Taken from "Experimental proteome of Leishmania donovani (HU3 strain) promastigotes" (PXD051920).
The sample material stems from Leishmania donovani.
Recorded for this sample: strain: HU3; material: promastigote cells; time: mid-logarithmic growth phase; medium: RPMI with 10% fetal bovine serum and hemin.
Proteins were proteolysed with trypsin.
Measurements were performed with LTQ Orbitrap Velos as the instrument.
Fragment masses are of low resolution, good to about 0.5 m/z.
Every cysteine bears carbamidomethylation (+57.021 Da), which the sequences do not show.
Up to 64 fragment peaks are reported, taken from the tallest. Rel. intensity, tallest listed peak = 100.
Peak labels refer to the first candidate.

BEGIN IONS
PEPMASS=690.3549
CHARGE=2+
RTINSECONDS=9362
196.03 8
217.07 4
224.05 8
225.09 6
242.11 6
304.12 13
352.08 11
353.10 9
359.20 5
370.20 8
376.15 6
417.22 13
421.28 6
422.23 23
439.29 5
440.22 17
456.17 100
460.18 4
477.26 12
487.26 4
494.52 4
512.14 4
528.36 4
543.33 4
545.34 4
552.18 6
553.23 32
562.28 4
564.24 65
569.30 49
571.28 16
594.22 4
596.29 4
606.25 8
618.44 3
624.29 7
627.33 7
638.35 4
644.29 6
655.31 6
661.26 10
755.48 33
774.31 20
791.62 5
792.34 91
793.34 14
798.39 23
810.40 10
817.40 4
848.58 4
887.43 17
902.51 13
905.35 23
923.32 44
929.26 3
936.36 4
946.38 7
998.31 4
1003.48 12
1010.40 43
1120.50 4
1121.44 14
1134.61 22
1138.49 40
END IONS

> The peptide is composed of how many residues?
11 residues in total.

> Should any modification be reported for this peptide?
Modifications to report: none.

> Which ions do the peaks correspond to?
304.12 -> y2, 417.22 -> y3, 564.24 -> y4, 792.34 -> y6, 923.32 -> y7, 1010.40 -> y8, 1138.49 -> y9, 242.11 -> b2, 370.20 -> b3, 661.26 -> y5-H2O, 774.31 -> y6-H2O, 905.35 -> y7-H2O, 1120.50 -> y9-H2O, 1121.44 -> y9-NH3, 224.05 -> b2-H2O, 352.08 -> b3-H2O, 439.29 -> b4-H2O, 440.22 -> b4-NH3, 571.28 -> b5-NH3, 798.39 -> b7-H2O, 946.38 -> b8-NH3, 793.34 -> y6 isotope

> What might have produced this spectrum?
{"QIQSMIDFIER": "firm"}

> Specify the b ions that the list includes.
b2 and b3.